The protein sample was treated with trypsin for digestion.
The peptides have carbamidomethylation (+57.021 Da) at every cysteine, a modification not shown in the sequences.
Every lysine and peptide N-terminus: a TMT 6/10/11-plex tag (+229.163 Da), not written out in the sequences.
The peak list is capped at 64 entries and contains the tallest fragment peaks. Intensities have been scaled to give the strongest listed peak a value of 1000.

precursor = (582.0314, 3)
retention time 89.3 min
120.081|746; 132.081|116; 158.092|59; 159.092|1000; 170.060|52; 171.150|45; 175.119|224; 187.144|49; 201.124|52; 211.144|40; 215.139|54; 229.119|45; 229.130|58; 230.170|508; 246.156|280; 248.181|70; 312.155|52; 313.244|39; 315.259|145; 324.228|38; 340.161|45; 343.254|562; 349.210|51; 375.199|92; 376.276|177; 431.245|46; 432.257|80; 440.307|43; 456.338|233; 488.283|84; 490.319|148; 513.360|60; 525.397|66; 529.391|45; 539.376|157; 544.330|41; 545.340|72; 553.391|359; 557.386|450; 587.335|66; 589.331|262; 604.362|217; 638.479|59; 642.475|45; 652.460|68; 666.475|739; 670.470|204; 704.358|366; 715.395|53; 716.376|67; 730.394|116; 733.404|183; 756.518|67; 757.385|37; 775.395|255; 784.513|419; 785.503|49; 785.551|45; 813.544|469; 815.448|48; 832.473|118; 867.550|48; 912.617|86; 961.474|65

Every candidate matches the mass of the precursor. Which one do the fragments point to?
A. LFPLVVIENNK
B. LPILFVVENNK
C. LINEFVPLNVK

LPILFVVENNK, option B.

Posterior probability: 0.99
Peaks accounted for: 120.081 is imm. F | 201.124 is VE-CO internal | 211.144 is PI internal | 229.119 is VE internal | 230.170 is cleaved tag | 315.259 is a1 | 324.228 is PIL internal | 343.254 is b1 | 376.276 is y1 | 440.307 is b2 | 490.319 is y2 | 525.397 is a3 | 553.391 is b3 | 587.335 is y3-NH3 | 604.362 is y3 | 638.479 is a4 | 666.475 is b4 | 715.395 is y4-H2O | 716.376 is y4-NH3 | 733.404 is y4 | 785.551 is a5 | 813.544 is b5 | 815.448 is y5-NH3 | 832.473 is y5 | 912.617 is b6
Apparently also in the isolation window: LLTLNWADTLEAR, 3+, precursor 582.33. Ions: 175.119 is y1 | 246.156 is y2 | 375.199 is y3 | 456.338 is b2 | 488.283 is y4 | 557.386 is b3 | 589.331 is y5 | 670.470 is b4 | 704.358 is y6 | 775.395 is y7 | 784.513 is b5 | 961.474 is y8